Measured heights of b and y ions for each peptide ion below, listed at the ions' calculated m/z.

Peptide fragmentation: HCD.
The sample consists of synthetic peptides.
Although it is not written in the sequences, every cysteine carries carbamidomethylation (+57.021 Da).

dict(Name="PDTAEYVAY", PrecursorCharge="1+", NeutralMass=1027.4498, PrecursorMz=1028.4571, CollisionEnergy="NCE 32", peak_mz=np.array([182.0812,213.0870,253.1183,314.1347,385.1718,514.2144,677.2777,776.3461,847.3832]), h=np.array([2,30,4,65,45,100,86,13,4]), ion=["y1","b2","y2","b3","b4","b5","b6","b7","b8"])

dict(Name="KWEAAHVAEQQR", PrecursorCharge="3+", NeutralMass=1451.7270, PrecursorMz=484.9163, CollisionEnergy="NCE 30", peak_mz=np.array([158.0944,175.1190,303.1775,315.1815,362.1823,365.6957,411.7165,431.2361,434.2252,447.2350,469.7438,505.2623,511.7563,515.2612,560.2787,569.7836,586.2984,631.3158,662.8233,723.3573,730.3842,867.4431,938.4802,1009.5174]), h=np.array([2,9,3,2,45,3,10,13,19,6,6,14,2,1,25,30,24,100,59,20,44,9,3,5]), ion=["b2^2+","y1","y2","b2","b6^2+","y6^2+","b7^2+","y3","y7^2+","b8^2+","y8^2+","y9^2+","b9^2+","b4","y4","y10^2+","b5","y5","y11^2+","b6","y6","y7","y8","y9"])

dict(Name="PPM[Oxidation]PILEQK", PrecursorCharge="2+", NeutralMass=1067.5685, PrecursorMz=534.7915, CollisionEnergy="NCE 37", peak_mz=np.array([147.1128,195.1128,275.1714,342.1482,364.2211,404.2140,486.2652,517.2980,552.2850,665.3691,727.4349,794.4117,874.4703,971.5230]), h=np.array([42,13,27,35,7,13,26,17,27,36,100,44,12,4]), ion=["y1","b2","y2","b3","y6^2+","y3","y8^2+","y4","b5","b6","y6","b7","y7","y8"])

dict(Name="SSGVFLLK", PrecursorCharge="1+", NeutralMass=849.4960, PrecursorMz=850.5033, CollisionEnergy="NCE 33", peak_mz=np.array([147.1128,175.0713,232.0928,260.1969,331.1612,373.2809,478.2296,520.3494,591.3137,619.4178,704.3978,763.4713]), h=np.array([33,2,31,62,95,66,100,87,67,7,19,4]), ion=["y1","b2","b3","y2","b4","y3","b5","y4","b6","y5","b7","y7"])

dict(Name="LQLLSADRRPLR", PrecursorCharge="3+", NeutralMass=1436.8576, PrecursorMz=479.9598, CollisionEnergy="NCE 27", peak_mz=np.array([175.1190,242.1499,271.1821,349.2326,355.2340,385.2558,442.2647,485.7807,527.3118,541.3569,542.3227,598.8647,632.3802,662.8940,741.4141]), h=np.array([6,45,2,82,13,3,23,14,3,1,31,100,4,27,6]), ion=["y1","b2","y4^2+","y5^2+","b3","y3","y7^2+","y8^2+","b9^2+","y4","y9^2+","y10^2+","b11^2+","y11^2+","b7"])

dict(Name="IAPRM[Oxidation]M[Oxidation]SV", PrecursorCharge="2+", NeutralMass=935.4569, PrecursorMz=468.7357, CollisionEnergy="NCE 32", peak_mz=np.array([118.0863,185.1284,205.1183,376.6751,412.1937,499.1891,655.2902,732.3531,752.3430,819.3851,823.3801]), h=np.array([5,44,8,61,9,1,6,3,100,3,19]), ion=["y1","b2","y2","y6^2+","y7^2+","y4","y5","b6","y6","b7","y7"])